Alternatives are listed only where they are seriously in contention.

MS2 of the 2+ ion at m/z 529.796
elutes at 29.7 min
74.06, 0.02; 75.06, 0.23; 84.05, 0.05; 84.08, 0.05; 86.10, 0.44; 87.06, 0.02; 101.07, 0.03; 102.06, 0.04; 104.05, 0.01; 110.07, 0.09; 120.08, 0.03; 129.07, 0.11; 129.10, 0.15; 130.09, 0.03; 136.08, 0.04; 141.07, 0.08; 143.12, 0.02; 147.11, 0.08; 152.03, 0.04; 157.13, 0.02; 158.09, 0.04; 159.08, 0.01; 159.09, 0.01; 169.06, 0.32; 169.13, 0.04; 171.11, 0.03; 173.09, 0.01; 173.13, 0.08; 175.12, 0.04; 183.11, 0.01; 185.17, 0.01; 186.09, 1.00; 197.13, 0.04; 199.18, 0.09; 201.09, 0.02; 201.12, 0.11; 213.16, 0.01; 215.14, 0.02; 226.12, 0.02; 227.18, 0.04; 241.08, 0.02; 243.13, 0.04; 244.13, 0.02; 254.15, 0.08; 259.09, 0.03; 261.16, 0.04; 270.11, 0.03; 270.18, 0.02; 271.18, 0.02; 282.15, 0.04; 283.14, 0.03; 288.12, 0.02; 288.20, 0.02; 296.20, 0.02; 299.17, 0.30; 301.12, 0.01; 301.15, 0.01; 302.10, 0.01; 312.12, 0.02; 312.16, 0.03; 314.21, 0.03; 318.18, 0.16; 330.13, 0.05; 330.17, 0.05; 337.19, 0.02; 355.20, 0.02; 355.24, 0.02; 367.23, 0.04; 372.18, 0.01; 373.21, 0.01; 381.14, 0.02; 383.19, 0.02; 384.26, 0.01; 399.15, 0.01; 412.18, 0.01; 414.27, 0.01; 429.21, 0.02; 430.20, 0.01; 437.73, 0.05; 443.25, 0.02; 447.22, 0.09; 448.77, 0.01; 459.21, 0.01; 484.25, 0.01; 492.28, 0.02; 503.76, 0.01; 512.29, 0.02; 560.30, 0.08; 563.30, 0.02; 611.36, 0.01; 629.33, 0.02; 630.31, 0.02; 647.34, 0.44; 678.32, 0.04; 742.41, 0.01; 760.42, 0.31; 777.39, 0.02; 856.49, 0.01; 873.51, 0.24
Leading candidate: GQLISLEGNK
Confidence: confident, 99%
Mods: none; Chemical formula: C45H79N13O16; Calculated mass: 1057.5768 Da; Cleavages seen: 8 of 9; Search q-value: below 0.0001; Measured neutral mass: 1057.577 Da
Fragment ions: imm E-H2O = 84.05, imm K-NH3 = 84.08, imm L/I = 86.10, imm N = 87.06, imm Q = 101.07, imm E = 102.06, y1-H2O = 129.10, y1-NH3 = 130.09, y1 = 147.11, a2 = 158.09, b2-NH3 = 169.06, internal-IS-CO = 173.13, internal-IS-H2O = 183.11, b2 = 186.09, internal-LI-CO = 199.18, internal-IS = 201.12, internal-LE-CO = 215.14, internal-LI = 227.18, internal-LE = 243.13, y2-NH3 = 244.13, y2 = 261.16, a3 = 271.18, b3-NH3 = 282.15, internal-LIS-H2O = 296.20, b3 = 299.17, internal-EGN = 301.12, y3-NH3 = 301.15, internal-SLE-H2O = 312.16, internal-LIS = 314.21, y3 = 318.18, internal-SLE = 330.17, internal-QLI = 355.24, y4-H2O = 429.21, internal-ISLE = 443.25, y4 = 447.22, y9-H2O²⁺ = 492.28, y5 = 560.30, y6-H2O = 629.33, y6-NH3 = 630.31, y6 = 647.34, y7-H2O = 742.41, y7 = 760.42, y8-NH3 = 856.49, y8 = 873.51

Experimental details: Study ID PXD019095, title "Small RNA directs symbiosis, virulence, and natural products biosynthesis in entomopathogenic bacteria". Material from Photorhabdus laumondii was analysed. The study examines how the Hfq-dependent small RNA ArcZ controls specialized metabolite production in entomopathogenic bacteria by base-pairing with the mRNA of the repressor HexA. Label-free proteomics of bacterial cell pellets was used alongside transcriptomics to describe the regulon. Enzyme used for proteolysis: trypsin. Acquisition was done on Q Exactive.